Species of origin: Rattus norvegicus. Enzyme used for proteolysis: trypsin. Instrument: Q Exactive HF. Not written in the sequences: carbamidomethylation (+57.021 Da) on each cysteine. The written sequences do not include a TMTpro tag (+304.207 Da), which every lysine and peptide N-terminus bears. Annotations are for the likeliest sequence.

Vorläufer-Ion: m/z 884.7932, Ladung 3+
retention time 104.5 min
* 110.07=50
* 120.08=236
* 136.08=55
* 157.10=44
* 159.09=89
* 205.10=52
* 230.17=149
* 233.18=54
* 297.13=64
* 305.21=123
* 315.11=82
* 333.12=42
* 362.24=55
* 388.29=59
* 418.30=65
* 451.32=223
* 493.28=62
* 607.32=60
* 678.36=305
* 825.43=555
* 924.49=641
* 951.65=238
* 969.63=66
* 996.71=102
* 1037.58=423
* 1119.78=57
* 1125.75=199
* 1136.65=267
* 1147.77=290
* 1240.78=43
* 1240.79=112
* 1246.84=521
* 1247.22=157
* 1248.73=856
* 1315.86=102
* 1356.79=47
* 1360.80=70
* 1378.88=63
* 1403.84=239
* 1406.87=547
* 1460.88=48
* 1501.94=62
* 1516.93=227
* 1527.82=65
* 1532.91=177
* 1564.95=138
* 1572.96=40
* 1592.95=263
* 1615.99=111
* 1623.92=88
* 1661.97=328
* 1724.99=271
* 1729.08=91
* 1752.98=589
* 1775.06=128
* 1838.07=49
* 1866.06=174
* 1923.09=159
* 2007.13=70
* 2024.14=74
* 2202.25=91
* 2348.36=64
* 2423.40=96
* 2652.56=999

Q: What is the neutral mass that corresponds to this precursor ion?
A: Neutral mass = 3 × (m/z − 1.00728) = 2651.358 Da.

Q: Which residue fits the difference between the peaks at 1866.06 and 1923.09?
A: The residue matching the gap of 57.03 is glycine (G), residue mass 57.02.

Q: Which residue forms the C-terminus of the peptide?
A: Phenylalanine (F)

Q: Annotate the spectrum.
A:
- y2 +MF, 297.13
- b1 +L, 418.30
- b3 +TK, 951.65
- b5 +PV, 1147.77
- b6 +V, 1246.84
- b7 +C, 1406.87
- b8 +W, 1592.95
- b9 +C, 1752.98
- b10 +I, 1866.06
- b11 +G, 1923.09
- b12 +T, 2024.14
- a5, 1119.78
- a7, 1378.88
- a8, 1564.95
- a9, 1724.99
- a10, 1838.07
- internal TCA-H2O, 315.11
- internal TCA, 333.12
- Imm-F, 120.08
- Imm-W, 159.09
- intact tag, 305.21

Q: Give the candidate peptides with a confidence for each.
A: LTKPVVCWCIGTCATMF
Certainty: very high
Competing matches: none

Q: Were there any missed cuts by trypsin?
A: No.

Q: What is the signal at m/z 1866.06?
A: Identity of m/z 1866.06: b10 - the first 10 residues (LTKPVVCWCI), charge 1+.

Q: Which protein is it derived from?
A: ATP-citrate synthase (Acly, P16638), residues 735 to 751.

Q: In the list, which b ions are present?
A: b1, b3, b5, b6, b7, b8, b9, b10, b11 and b12.